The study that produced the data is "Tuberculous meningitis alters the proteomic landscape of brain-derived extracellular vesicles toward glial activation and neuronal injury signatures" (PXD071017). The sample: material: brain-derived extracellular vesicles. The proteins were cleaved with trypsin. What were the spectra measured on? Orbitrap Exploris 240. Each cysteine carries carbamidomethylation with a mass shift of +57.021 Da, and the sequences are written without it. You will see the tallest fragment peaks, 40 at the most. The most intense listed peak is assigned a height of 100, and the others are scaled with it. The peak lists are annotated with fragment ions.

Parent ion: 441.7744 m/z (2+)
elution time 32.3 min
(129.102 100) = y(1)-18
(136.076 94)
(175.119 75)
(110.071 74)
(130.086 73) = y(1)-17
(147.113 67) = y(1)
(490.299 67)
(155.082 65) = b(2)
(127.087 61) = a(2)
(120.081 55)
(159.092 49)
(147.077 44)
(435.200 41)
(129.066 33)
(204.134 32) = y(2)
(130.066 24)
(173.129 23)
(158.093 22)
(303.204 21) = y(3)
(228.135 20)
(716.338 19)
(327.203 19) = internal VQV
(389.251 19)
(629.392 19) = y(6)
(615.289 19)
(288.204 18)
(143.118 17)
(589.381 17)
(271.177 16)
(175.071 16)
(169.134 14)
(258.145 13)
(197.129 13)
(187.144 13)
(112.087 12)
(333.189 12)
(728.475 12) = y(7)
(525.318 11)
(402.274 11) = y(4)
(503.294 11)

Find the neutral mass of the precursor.
Neutral mass: 881.534 Da; formula: (m/z − 1.00728) × 2.

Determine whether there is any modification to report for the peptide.
None.

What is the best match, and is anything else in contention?
GPVQVVVGK
Estimated probability: 99%

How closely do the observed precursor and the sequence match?
The error is +0.9 ppm relative to the theoretical m/z of 441.7740.

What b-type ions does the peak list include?
b2.

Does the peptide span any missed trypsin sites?
The peptide contains none.

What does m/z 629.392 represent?
m/z 629.392 is y(6): the last 6 residues (QVVVGK), charge 1+.